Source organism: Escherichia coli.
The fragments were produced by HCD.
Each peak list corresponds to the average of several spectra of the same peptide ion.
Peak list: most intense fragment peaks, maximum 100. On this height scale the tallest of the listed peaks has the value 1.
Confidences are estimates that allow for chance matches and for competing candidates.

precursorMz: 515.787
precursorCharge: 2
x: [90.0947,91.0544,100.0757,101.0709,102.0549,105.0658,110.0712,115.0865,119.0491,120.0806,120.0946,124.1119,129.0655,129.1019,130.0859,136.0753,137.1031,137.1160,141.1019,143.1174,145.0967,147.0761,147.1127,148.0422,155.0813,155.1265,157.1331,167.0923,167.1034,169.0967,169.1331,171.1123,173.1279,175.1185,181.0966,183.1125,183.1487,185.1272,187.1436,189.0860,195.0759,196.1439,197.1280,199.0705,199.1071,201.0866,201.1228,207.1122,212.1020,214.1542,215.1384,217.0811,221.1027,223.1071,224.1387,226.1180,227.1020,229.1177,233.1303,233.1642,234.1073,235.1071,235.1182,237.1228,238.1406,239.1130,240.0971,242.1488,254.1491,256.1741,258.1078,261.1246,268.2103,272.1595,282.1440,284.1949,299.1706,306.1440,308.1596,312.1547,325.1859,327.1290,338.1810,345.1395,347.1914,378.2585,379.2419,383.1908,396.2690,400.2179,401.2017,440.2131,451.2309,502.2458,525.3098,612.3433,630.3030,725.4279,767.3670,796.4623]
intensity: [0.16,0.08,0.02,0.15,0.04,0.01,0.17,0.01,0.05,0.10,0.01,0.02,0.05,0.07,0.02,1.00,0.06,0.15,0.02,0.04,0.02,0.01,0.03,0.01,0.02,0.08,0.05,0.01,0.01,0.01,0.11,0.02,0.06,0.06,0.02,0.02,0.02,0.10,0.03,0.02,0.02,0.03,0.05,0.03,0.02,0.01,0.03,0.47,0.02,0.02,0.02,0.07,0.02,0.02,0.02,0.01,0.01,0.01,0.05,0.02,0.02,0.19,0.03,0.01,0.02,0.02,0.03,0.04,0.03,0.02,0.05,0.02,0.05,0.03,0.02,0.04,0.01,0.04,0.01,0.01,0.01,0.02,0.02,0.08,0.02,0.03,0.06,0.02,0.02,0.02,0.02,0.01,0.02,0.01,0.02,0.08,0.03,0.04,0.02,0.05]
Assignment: AYALSEQLK[Label:13C(6)15N(2)] [almost certain, 99%]
Formula: C40[13C]6H75N9[15N]2O15
Calculated monoisotopic mass: 1029.5586 Da
Explained intensity: 61%
Cleavages seen: 7 of 8
Organism: Escherichia coli
Residues whose order the peaks leave open: A1-Y2
Labelled peaks: y1 at 155.1265, y2 at 268.2103, y3 at 396.2690, y4 at 525.3098, y5 at 612.3433, y6 at 725.4279, y7 at 796.4623, b2 at 235.1071, b3 at 306.1440, y1-H2O at 137.1160, y3-H2O at 378.2585, y3-NH3 at 379.2419, a2 at 207.1122, AL-CO internal at 157.1331, LS-CO internal at 173.1279, LS-H2O internal at 183.1125, AL internal at 185.1272, SE-CO internal at 189.0860, SE-H2O internal at 199.0705, LS internal at 201.1228, QL-CO internal at 214.1542, SE internal at 217.0811, EQ-H2O internal at 240.0971, QL internal at 242.1488, ALS-H2O internal at 254.1491, EQ internal at 258.1078, ALS internal at 272.1595, SEQ-H2O internal at 327.1290, SEQ internal at 345.1395, ALSE internal at 401.2017, Imm-Q at 101.0709, Imm-E at 102.0549, Imm-Y at 136.0753